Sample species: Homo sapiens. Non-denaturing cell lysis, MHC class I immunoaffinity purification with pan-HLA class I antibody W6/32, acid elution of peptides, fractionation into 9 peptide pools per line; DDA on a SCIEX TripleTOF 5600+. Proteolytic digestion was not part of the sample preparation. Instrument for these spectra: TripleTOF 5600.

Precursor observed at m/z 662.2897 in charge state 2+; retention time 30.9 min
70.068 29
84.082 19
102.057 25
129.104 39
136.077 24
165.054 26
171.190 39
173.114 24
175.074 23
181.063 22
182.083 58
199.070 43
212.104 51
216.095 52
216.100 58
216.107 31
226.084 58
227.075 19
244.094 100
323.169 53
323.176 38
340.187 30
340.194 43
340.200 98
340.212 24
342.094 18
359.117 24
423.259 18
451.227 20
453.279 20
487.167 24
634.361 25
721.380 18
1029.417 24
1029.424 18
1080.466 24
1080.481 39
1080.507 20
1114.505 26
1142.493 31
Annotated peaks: 182.083 is y1 +Y, 423.259 is y3 +KL, 634.361 is y5 +PN, 721.380 is y6 +S, 1080.481 is y9 +DED, 244.094 is b2 +NE, 359.117 is b3 +D, 1029.417 is b9, 1142.493 is b10 +L, 226.084 is b2-H2O, 342.094 is b3-NH3, 216.100 is a2, 1114.505 is a10, 340.200 is internal PNK, 453.279 is internal PNKL, 70.068 is P immonium, 84.082 is K-NH3 immonium, 136.077 is Y immonium
Rank 1: NEDEDSPNKLY
Reliability: 0.99
Elemental formula: C55H82N14O24; Protein's organism: Homo sapiens; Neutral mass: 1322.565 Da; Stretches of unproven order: N1-E2, E4-D5, P7-N8